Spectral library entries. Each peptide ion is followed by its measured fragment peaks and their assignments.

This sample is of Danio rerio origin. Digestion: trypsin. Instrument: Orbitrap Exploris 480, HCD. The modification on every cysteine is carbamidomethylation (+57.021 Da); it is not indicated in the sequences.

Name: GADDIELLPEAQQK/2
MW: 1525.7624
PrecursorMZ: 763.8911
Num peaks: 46
110.072 7
120.081 10
129.066 10 b(2)+
129.103 10 y(1)-H2O+
131.573 5
131.975 6
136.076 15
147.076 6
185.165 7
198.088 7
201.124 15 int. DI-CO
229.119 19 int. DI
229.153 7
230.115 5
237.359 5
242.152 7
243.133 8 int. IE
244.093 10 b(3)+
244.127 5
258.110 12
298.955 5
312.156 12
341.220 10
344.144 6 int. DDI
358.160 7 int. DIE
359.121 25 b(4)+
426.201 18 int. PEAQ
427.188 7
430.238 10
444.209 12 a(5)+
470.261 8
472.207 9 b(5)+
474.270 15 y(4)+
534.261 14
540.268 7
554.260 10 int. PEAQQ
601.255 8 b(6)+
668.227 8
683.344 8 y(6)-NH3+
700.363 100 y(6)+
714.337 7 b(7)+
813.447 32 y(7)+
926.533 20 y(8)+
1055.575 23 y(9)+
1168.656 7 y(10)+
1472.859 6
Assignment confidence: secure

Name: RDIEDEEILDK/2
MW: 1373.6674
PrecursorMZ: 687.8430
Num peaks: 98
119.081 10
120.081 3
129.102 12 y(1)-H2O+
130.086 9 y(1)-NH3+
134.195 2
136.076 3
147.076 3
147.113 15 y(1)+
159.075 3
171.113 6
175.119 3
179.049 3
187.072 10
199.108 11
199.145 3
199.181 21
201.123 2
205.602 2
216.098 3
227.048 5
227.102 2
227.176 16
228.133 2
229.155 100
230.114 3
234.091 8
234.121 2
242.152 2
243.135 2
244.132 4 y(2)-H2O+
244.166 2
251.149 3
258.110 2
262.086 57
262.139 20 y(2)+
268.126 2
276.119 4
284.197 6
300.155 8
302.099 14
320.515 2
330.203 4
340.187 11
345.140 6
346.685 2
359.138 6
373.137 19
375.223 13 y(3)+
380.198 3
383.231 3
385.248 3
397.168 2
405.162 3
409.245 22
413.238 5
415.178 8
416.166 3
424.169 4
425.160 4
427.256 38
432.188 4
442.173 11
443.163 4
444.172 4
458.223 4
460.186 21
462.180 6
468.210 4
482.256 4
486.220 9
488.307 3 y(4)+
510.260 3
514.266 3 b(4)+
528.265 8
535.682 4
541.262 6
554.279 2
564.386 2
571.304 5
575.261 6
599.308 3
629.290 13 b(5)+
670.337 11
671.298 3
679.334 5 precursor-NH3++
758.329 8 b(6)+
859.386 3
870.354 2 b(7)-NH3+
887.375 34 b(7)+
972.466 6 y(8)-H2O+
999.513 3
1000.464 20 b(8)+
1085.547 6 y(9)-H2O+
1086.534 5 y(9)-NH3+
1113.552 10 b(9)+
1114.536 6
1228.566 10 b(10)+
1246.572 2
Assignment confidence: secure